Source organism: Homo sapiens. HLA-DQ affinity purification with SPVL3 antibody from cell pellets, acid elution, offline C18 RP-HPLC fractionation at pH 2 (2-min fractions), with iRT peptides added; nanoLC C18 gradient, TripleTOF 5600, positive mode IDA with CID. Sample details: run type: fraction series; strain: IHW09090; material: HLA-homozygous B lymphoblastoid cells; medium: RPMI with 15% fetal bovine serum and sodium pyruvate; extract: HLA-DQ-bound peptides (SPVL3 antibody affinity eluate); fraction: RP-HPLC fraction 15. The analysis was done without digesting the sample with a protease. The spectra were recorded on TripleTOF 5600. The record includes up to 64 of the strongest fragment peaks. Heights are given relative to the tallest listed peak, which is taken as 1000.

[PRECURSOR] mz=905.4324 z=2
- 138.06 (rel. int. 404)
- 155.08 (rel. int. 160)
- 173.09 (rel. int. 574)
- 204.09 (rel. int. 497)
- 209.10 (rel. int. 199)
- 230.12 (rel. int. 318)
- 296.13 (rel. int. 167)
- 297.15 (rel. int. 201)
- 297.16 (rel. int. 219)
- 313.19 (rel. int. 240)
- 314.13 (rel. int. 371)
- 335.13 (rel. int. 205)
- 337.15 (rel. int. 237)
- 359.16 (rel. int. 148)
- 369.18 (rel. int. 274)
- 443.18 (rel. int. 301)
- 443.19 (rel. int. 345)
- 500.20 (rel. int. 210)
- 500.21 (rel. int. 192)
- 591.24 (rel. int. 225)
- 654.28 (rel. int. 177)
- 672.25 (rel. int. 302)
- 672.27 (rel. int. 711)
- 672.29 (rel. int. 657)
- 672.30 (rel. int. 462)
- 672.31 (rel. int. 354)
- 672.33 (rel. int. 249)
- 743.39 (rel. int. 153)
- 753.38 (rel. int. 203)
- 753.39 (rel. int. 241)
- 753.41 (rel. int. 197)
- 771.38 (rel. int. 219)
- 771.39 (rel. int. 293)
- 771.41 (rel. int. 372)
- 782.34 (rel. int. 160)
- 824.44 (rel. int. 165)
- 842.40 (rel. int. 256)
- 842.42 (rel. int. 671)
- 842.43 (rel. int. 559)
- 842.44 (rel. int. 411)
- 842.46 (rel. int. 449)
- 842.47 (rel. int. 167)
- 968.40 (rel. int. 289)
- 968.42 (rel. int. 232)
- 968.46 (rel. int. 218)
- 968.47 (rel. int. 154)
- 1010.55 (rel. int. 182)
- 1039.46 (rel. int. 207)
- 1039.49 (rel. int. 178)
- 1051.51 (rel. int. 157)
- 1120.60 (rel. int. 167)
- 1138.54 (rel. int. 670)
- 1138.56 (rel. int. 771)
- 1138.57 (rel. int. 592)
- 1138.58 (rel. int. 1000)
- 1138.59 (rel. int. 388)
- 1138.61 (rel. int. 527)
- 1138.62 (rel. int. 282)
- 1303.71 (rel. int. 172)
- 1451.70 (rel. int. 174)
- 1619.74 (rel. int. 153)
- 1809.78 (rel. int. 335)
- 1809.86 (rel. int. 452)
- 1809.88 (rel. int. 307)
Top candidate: SPTSGGGKVAPAQPSEEGPG (90%)
Modifications: none | Chemical formula: C75H120N22O30 | Precursor mass error: -2.1 ppm | Share of listed intensity explained: 39% | Backbone bonds with an ion: 8 of 19 | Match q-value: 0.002 | From protein: Eukaryotic translation initiation factor 4B (EIF4B, P23588) | Residues: 504-523 | Species: Homo sapiens | Precursor neutral mass: 1808.850 Da
Matched peaks:
- y2-H2O, 155.08
- y2, 173.09
- y3, 230.12
- int(PSE-H2O), 296.13
- int(PAQ), 297.16
- int(PSE), 314.13
- y4, 359.16
- int(PSEE), 443.18
- int(PSEEG), 500.20
- y7-H2O, 654.28
- y7, 672.29
- b8, 672.33
- b9-H2O, 753.39
- b9, 771.41
- y8-H2O, 782.34
- b10-H2O, 824.44
- b10, 842.44
- y10, 968.42
- b12, 1010.55
- y11, 1039.46
- b13-H2O, 1120.60
- y12, 1138.54
- b13, 1138.58
- b16, 1451.70
- b18-H2O, 1619.74
- parent, 1809.88